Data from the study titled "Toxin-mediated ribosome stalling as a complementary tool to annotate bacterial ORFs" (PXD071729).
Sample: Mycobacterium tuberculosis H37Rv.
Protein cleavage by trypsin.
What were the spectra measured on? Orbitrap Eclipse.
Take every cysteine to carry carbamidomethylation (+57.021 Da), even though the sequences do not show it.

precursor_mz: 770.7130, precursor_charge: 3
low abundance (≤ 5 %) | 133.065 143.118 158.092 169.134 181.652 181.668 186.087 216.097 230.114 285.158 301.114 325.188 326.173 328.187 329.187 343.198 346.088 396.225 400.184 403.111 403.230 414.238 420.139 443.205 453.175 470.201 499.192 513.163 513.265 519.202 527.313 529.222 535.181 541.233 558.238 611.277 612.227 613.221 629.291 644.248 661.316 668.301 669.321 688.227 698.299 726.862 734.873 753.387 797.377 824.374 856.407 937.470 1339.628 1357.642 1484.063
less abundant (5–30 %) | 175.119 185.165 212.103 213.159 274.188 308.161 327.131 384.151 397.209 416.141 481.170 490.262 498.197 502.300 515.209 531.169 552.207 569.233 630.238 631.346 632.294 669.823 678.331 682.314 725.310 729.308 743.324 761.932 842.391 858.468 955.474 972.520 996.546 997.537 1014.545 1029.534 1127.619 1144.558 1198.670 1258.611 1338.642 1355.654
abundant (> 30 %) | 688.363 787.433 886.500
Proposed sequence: IVDDDGQVLPNDGNAVGEVEVR
How sure: 99%
Next best: -
Mods: none; Formula: C96H156N28O38; Monoisotopic mass: 2309.1135 Da; Share of listed intensity explained: 64%
What each peak is: [(158.092, "y1-NH3"), (175.119, "y1"), (185.165, "a2"), (186.087, "GQ internal"), (212.103, "PN internal"), (213.159, "b2"), (274.188, "y2"), (285.158, "GQV internal"), (301.114, "DGQ internal"), (325.188, "LPN internal"), (327.131, "PND internal"), (328.187, "b3"), (346.088, "DDD internal"), (384.151, "PNDG internal"), (400.184, "DGQV internal"), (403.111, "DDDG internal"), (403.230, "y3"), (416.141, "DDGQ internal"), (498.197, "PNDGN internal"), (502.300, "y4"), (558.238, "b5"), (569.233, "PNDGNA internal"), (631.346, "y5"), (669.321, "y13-H2O++"), (669.823, "y13-NH3++"), (678.331, "y13++"), (688.363, "y6"), (725.310, "b7-H2O"), (734.873, "y14++"), (743.324, "b7"), (787.433, "y7"), (824.374, "b8-H2O"), (842.391, "b8"), (858.468, "y8"), (937.470, "b9-H2O"), (955.474, "b9"), (972.520, "y9"), (1029.534, "y10"), (1144.558, "y11"), (1258.611, "y12"), (1355.654, "y13")]
Probable co-eluting peptide: QTLAIQPVSIGSAGAK (2+, m/z 770.94): b2 230.114, b3 343.198, b4 414.238, y6 490.262, y10 886.500